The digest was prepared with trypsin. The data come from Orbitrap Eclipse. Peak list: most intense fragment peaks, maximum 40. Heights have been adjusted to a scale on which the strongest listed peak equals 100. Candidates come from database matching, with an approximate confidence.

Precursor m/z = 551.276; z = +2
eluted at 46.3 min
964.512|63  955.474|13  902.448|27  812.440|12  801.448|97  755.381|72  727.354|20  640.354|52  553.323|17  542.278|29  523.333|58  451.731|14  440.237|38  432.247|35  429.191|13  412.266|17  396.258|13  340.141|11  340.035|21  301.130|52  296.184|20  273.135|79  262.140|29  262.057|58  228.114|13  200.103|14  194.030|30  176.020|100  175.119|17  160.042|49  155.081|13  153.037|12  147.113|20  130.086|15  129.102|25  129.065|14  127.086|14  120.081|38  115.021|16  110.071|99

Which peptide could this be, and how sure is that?
AGAFDSLGHAR (very strong, 99%)

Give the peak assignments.
175.119 y1, 440.237 y4, 553.323 y5, 640.354 y6, 755.381 y7, 902.448 y8, 451.731 y8++, 129.065 b2, 200.103 b3, 955.474 y9-H2O, 110.071 imm(H), 120.081 imm(F)
Looks chimeric with: HYGALQGLDK (2+), giving 147.113 y1, 262.140 y2, 301.130 b2, 429.191 b4, 432.247 y4, 727.354 b7, 801.448 y8, 964.512 y9